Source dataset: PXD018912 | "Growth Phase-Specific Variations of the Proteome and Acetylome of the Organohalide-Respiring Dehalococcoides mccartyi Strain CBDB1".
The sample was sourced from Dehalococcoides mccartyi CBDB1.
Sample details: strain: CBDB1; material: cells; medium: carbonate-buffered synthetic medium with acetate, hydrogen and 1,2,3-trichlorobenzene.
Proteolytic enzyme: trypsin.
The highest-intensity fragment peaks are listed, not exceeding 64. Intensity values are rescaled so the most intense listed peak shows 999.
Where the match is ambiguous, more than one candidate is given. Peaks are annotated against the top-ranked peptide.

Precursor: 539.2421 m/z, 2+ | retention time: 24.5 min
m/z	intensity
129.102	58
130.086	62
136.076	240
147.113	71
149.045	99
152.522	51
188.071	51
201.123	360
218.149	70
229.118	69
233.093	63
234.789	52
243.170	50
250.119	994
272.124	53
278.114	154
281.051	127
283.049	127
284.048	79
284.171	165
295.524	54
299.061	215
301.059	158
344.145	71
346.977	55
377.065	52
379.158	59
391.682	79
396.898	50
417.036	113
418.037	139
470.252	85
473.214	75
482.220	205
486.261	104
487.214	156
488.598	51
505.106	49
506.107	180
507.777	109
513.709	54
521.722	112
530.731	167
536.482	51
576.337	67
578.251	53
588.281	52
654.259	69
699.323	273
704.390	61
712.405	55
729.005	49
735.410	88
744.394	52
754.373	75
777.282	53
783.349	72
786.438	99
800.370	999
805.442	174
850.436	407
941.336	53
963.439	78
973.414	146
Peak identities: 147.113 = y1, 284.171 = y2, 470.252 = y3, 699.323 = y5, 800.370 = y6, 963.439 = y7, 482.220 = y7^2, 278.114 = b2, 379.158 = b3, 129.102 = y1-H2O, 130.086 = y1-NH3, 783.349 = y6-NH3, 391.682 = y6-H2O^2, 473.214 = y7-H2O^2, 777.282 = b6-NH3, 250.119 = a2, 530.731 = precursor-NH3^2, 136.076 = imm(Y)
Proposed peptide: NYTNDWHK
Est. probability: 99%
Monoisotopic mass: 1076.4676 Da
Intensity explained: 46%
Species: Dehalococcoides mccartyi
Residues the ladder does not order: N4-D5
Probable second peptide in the scan: DGVTQTSAGIK (2+, m/z 538.78): 272.124 = b3, 576.337 = y6, 704.390 = y7, 805.442 = y8